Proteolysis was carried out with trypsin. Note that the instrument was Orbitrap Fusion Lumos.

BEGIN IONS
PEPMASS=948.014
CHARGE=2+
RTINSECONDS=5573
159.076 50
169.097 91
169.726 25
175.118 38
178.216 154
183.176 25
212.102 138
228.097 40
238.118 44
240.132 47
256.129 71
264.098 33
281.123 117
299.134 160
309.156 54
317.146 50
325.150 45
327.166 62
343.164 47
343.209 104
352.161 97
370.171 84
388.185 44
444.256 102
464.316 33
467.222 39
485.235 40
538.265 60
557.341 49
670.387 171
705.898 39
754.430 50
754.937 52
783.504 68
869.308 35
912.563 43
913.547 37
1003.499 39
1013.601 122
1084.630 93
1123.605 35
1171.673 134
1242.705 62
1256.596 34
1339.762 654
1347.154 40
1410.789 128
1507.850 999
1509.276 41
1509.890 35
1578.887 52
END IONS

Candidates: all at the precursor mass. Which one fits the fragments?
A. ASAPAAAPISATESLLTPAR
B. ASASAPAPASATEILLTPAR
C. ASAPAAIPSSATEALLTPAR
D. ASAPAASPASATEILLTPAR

B.

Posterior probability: 0.99
Fragment assignments: 159.076 is b2, 169.097 is int. AP, 175.118 is y1, 212.102 is b3-H2O, 238.118 is int. SAP-H2O, 240.132 is int. APA, 256.129 is int. SAP, 299.134 is b4-H2O, 317.146 is b4, 327.166 is int. ASAP, 343.209 is y3, 370.171 is b5-H2O, 388.185 is b5, 444.256 is y4, 467.222 is b6-H2O, 485.235 is b6, 538.265 is b7-H2O, 557.341 is y5, 670.387 is y13²⁺, 705.898 is y14²⁺, 754.430 is y15²⁺, 754.937 is y15²⁺ iso1, 783.504 is y7, 912.563 is y8, 1013.601 is y9, 1084.630 is y10, 1171.673 is y11, 1242.705 is y12, 1339.762 is y13, 1410.789 is y14, 1507.850 is y15, 1578.887 is y16